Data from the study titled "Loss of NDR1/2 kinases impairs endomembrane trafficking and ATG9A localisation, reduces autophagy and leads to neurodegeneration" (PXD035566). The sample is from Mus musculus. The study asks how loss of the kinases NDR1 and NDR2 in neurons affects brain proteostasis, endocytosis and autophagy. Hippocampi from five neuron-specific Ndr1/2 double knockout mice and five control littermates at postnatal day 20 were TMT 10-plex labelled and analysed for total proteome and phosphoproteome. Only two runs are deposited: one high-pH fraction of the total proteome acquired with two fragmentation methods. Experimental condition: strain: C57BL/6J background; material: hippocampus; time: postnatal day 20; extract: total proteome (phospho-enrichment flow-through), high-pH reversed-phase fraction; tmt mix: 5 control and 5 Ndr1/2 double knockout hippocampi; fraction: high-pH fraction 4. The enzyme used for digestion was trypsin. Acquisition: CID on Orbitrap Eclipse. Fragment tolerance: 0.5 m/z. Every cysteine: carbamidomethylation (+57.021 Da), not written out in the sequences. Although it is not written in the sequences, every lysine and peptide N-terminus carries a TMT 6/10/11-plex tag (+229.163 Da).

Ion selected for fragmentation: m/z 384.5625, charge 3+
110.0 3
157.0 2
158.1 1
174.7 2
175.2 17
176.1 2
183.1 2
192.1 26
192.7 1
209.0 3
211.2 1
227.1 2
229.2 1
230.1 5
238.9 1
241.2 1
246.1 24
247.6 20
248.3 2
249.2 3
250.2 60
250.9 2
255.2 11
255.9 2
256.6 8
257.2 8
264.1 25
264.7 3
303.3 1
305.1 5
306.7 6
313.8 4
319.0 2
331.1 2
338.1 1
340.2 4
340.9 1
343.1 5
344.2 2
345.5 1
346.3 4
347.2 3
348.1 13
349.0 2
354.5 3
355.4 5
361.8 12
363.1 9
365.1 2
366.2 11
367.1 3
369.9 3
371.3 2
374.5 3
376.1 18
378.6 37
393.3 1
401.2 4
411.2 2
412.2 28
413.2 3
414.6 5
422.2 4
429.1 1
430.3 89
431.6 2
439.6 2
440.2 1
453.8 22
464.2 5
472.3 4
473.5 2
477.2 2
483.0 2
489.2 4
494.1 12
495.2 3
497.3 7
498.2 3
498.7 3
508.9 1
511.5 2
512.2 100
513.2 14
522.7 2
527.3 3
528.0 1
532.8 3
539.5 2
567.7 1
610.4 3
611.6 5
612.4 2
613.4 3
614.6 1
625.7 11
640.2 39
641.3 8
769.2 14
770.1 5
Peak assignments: y4 (512.2), b2 (430.3), b4 (640.2), precursor-H2O+++ (378.6), b2-H2O (412.2), y3++ (192.1), y2 (246.1), b6++ (453.8), y1 (175.2), y4 isotope (513.2), y6++ (361.8), y3-NH3 (366.2), y4++ (256.6), b4 isotope (641.3), y3-NH3 isotope (367.1), b3 (527.3), b2-H2O isotope (413.2), imm(H) (110.0)
Interpretation: LSPLEHAR (prob. 0.99)
Modifications: only the fixed ones
Formula: C48[13C]4H87N14[15N]O14
Share of listed intensity explained: 53%
Protein match: Rho GTPase-activating protein 44 (Arhgap44, Q5SSM3)
Residues: 788-795
Order not fixed by the main ion series: L1-S2